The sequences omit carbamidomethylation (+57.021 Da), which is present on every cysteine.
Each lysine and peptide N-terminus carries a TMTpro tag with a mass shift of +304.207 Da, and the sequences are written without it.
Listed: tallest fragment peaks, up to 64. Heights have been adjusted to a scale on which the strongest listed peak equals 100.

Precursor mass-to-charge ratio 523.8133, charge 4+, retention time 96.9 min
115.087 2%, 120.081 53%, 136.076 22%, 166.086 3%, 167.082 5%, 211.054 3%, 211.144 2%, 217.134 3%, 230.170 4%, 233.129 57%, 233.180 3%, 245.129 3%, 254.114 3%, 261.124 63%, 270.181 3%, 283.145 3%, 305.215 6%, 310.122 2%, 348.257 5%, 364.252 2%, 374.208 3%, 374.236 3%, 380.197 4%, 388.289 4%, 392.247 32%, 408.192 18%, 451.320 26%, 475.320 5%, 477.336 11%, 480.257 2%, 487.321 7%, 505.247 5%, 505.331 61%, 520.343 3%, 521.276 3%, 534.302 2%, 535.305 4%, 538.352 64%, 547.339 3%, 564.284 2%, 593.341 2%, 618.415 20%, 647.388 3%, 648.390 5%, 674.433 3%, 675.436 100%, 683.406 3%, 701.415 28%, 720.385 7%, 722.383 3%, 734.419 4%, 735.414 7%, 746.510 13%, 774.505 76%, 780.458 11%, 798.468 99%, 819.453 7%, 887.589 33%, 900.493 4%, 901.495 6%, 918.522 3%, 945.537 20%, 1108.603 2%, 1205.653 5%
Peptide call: SIIGVIPYFPYSK (prob. 0.99)
PTMs: only the fixed ones | Elemental formula: C90[13C]14H160N16[15N]4O24 | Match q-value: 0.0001 | Protein match: Phosphoribosyl pyrophosphate synthase-associated protein 2 (Prpsap2, O08618) | Taxon: Rattus norvegicus | Precursor neutral mass: 2091.224 Da | Order not shown by the fragments: none
What each peak is: 120.081 Imm-F; 136.076 Imm-Y; 211.144 internal IP; 217.134 internal FP-CO; 233.129 internal PY-CO; 245.129 internal FP; 261.124 internal PY; 270.181 internal IGV; 305.215 whole tag; 364.252 a1; 374.208 internal IPY; 392.247 b1; 408.192 internal PYF; 451.320 y1; 477.336 a2; 487.321 b2-H2O; 505.247 internal PYFP; 505.331 b2; 520.343 y2-H2O; 521.276 internal IPYF; 538.352 y2; 618.415 b3; 675.436 b4; 683.406 y3-H2O; 701.415 y3; 746.510 a5; 774.505 b5; 780.458 y4-H2O; 798.468 y4; 887.589 b6; 945.537 y5; 1108.603 y6; 1205.653 y7

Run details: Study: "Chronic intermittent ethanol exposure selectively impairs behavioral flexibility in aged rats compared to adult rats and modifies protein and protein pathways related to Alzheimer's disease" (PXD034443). Derived from Rattus norvegicus. Sample details: material: hippocampus; time: aged (70 weeks old at start); tmt mix: ethanol gavage and water gavage rats; fraction: 3. Digestion enzyme: trypsin. For these measurements the instrument was Q Exactive HF.